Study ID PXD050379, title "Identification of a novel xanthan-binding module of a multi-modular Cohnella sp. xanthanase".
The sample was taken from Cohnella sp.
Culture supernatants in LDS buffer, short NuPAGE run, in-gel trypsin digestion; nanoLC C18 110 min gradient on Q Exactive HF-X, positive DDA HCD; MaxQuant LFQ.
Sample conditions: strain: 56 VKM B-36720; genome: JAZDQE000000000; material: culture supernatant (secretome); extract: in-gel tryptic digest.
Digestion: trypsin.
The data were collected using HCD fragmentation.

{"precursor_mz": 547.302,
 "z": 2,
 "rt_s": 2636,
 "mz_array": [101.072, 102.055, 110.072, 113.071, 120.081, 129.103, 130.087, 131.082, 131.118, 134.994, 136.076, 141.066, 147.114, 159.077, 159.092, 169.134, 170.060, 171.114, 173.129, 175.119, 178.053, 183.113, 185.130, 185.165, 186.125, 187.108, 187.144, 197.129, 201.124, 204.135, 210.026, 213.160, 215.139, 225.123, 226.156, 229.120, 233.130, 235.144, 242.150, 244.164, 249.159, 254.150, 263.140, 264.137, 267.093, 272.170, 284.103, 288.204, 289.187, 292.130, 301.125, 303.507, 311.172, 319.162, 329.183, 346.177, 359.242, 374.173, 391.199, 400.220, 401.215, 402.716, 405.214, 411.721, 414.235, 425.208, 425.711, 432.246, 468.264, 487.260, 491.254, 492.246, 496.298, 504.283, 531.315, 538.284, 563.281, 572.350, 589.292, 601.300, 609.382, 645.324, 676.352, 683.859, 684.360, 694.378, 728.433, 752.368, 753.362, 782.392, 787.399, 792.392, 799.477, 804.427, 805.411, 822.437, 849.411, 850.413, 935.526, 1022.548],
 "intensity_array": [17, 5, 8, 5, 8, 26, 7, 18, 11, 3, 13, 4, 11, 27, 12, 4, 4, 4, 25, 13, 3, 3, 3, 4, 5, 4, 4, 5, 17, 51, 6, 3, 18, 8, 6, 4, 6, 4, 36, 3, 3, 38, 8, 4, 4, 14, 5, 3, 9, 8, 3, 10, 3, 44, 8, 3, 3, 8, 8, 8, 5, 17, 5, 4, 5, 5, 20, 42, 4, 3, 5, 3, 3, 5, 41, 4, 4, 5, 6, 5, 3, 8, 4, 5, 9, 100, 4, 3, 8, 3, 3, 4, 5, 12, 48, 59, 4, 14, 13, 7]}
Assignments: 147.11 = y1, 204.14 = y2, 319.16 = y3, 432.25 = y4, 531.32 = y5, 694.38 = y6, 822.44 = y7, 411.72 = y7²⁺, 935.53 = y8, 468.26 = y8²⁺, 1022.55 = y9, 159.08 = b2, 400.22 = b4, 563.28 = b5, 129.10 = y1-H2O, 130.09 = y1-NH3, 186.13 = y2-H2O, 187.11 = y2-NH3, 414.24 = y4-H2O, 804.43 = y7-H2O, 805.41 = y7-NH3, 402.72 = y7-H2O²⁺, 141.07 = b2-H2O, 254.15 = b3-H2O, 645.32 = b6-NH3, 131.08 = a2, 244.16 = a3, 173.13 = int SI-CO, 183.11 = int SI-H2O, 185.17 = int VI-CO, 201.12 = int SI, 213.16 = int VI, 229.12 = int ID, 235.14 = int YV-CO, 242.15 = int IQ, 263.14 = int YV, 264.14 = int QY-CO, 292.13 = int QY, 311.17 = int SIQ-H2O, 329.18 = int SIQ, 391.20 = int QYV, 405.21 = int IQY, 491.25 = int YVID, 492.25 = int SIQY, 504.28 = int IQYV, 101.07 = Q immonium, 136.08 = Y immonium
Best candidate: ASIQYVIDGK
Estimated confidence: firm, 99%
Modifications: none; Protein: Sugar ABC transporter substrate-binding protein (chvE, A0ABT6TLF7); Measured neutral mass: 1092.589 Da; Stretches of unproven order: none